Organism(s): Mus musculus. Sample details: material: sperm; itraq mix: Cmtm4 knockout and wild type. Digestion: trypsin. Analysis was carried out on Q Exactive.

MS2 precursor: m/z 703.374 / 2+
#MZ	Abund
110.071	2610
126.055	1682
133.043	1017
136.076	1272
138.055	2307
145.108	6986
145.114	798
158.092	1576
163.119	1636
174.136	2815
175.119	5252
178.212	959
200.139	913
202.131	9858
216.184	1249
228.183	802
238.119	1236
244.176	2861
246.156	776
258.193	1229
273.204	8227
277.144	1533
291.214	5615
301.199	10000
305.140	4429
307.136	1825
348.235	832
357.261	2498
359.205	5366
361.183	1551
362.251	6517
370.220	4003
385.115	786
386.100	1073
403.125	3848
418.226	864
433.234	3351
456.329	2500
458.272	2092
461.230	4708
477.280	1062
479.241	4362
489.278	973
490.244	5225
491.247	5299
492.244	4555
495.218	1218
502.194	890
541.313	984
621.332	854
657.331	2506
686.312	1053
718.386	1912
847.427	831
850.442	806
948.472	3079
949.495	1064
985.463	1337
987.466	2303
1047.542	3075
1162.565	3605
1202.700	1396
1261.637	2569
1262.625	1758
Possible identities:
1. (+144.10)-VDVTEQTGLSGR	0.99
Modified residues: an iTRAQ 4-plex tag on the N-terminus | Elemental formula: C55[13C]3H100N17[15N]O22 | Explained intensity: 23% | Bond coverage: 7 of 11 | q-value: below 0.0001 | Protein match: Thioredoxin-related transmembrane protein 1 (Tmx1, Q8VBT0) | Residues: 83-94 | Organism: Mus musculus | Precursor neutral mass: 1404.733 Da | Order not shown by the fragments: Q6-T7, G8-G11
Fragment annotation: 145.108 whole tag, 158.092 y1-NH3, 175.119 y1, 216.184 a1, 244.176 b1, 359.205 b2, 458.272 b3, 489.278 y5, 541.313 b4-H2O, 718.386 y7, 847.427 y8, 948.472 y9, 1047.542 y10, 1162.565 y11